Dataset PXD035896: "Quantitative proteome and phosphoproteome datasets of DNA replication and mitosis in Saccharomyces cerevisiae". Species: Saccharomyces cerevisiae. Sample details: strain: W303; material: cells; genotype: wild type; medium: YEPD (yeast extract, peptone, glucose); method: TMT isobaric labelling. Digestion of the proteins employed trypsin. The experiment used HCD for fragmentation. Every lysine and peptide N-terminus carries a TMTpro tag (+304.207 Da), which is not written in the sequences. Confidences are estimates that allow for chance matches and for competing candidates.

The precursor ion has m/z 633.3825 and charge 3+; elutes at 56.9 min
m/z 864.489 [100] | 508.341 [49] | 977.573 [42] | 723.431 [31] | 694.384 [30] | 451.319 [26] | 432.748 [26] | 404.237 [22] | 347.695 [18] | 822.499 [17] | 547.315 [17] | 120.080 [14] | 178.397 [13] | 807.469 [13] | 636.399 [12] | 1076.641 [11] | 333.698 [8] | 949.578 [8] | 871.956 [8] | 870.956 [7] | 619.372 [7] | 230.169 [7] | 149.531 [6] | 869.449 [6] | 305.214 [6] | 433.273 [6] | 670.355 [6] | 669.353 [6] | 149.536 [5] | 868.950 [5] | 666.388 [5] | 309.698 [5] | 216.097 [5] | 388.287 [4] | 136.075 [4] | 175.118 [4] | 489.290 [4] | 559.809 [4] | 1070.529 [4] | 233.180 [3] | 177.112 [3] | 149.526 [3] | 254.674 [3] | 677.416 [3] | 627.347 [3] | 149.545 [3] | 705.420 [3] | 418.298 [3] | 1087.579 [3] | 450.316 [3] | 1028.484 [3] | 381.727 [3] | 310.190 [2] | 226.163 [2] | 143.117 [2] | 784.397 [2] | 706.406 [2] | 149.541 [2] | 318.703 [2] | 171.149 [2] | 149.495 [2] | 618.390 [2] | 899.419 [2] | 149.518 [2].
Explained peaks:
mz,ion
451.32,y1 +K
226.16,y1²⁺
508.34,y2 +G
254.67,y2²⁺
636.40,y3 +Q
318.70,y3²⁺
723.43,y4 +S
822.50,y5 +V
433.27,b1 +Q
547.32,b2 +N
694.38,b3 +F
807.47,b4 +L
864.49,b5 +G
977.57,b6 +L
1076.64,b7 +V
618.39,y3-H2O
619.37,y3-NH3
310.19,y3-NH3²⁺
705.42,y4-H2O
706.41,y4-NH3
666.39,a3
949.58,a6
216.10,SQ internal
120.08,imm. F
305.21,whole tag
Call: QNFLGLVVSQGK
Probability: 99%
Other contenders: none found
Formula: C74[13C]14H146N18[15N]4O23; Error: -1.3 ppm; Matched intensity: 66%; Bonds covered: 11 of 11; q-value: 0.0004; Protein: Small ribosomal subunit protein uS17m (MRPS17, Q03246); Position in protein: 4-15; Organism: Saccharomyces cerevisiae; Residues whose order the peaks leave open: none